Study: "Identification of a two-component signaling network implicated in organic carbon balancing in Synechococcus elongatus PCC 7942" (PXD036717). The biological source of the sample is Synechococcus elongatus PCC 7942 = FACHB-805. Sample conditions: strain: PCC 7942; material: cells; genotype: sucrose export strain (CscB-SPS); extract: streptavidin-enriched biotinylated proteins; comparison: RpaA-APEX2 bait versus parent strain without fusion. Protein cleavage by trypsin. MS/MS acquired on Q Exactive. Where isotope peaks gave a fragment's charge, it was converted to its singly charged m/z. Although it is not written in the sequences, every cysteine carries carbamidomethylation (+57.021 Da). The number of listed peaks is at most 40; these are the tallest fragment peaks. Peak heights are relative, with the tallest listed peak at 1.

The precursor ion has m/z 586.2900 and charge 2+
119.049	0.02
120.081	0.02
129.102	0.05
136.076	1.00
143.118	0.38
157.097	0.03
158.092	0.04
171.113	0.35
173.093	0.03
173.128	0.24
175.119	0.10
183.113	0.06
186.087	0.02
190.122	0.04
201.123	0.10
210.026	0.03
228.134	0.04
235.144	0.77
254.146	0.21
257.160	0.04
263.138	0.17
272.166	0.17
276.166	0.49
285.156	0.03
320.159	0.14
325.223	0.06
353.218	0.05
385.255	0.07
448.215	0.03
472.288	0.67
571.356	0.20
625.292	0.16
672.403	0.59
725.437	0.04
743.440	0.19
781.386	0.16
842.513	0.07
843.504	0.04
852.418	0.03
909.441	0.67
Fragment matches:
int. VG-CO 129.102
imm(Y) 136.076
int. VG 157.097
y1-NH3 158.092
y1 175.119
int. GAG 186.087
int. VGA 228.134
a2 235.144
b2 263.138
y2 276.166
int. VGAG 285.156
b3 320.159
b5 448.215
y5 625.292
b8 781.386
y8 852.418
y9 909.441
Top candidate: YVGAGVYADTR [99%]
Calculated mass: 1170.5669 Da; Precursor error: -1.3 ppm; Share of listed intensity explained: 52%; Bonds covered: 7 of 10; Residues whose order the peaks leave open: Y1-V2, A4-G5, Y7-A8